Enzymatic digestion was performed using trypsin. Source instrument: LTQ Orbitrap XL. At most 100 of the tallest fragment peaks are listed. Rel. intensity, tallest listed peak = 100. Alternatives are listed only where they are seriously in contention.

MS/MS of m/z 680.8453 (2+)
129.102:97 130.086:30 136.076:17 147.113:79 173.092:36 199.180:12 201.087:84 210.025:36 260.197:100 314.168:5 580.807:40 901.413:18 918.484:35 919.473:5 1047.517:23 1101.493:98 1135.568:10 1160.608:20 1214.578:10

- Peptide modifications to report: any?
  No, nothing to report.

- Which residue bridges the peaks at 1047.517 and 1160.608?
  The residue mass of leucine or isoleucine (L/I) is 113.084, which matches the gap of 113.091.

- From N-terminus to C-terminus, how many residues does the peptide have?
  Length: 11 residues.

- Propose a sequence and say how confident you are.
  AELESWRNDLK
How sure: 0.99

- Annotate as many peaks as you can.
  - 147.113: y1
- 260.197: y2
- 918.484: y7
- 1047.517: y8
- 1160.608: y9
- 580.807: y9++
- 201.087: b2
- 314.168: b3
- 1101.493: b9
- 1214.578: b10
- 129.102: y1-H2O
- 130.086: y1-NH3
- 173.092: a2

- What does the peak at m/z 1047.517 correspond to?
  The signal at m/z 1047.517 is annotated y8: the last 8 residues (ESWRNDLK), charge 1+.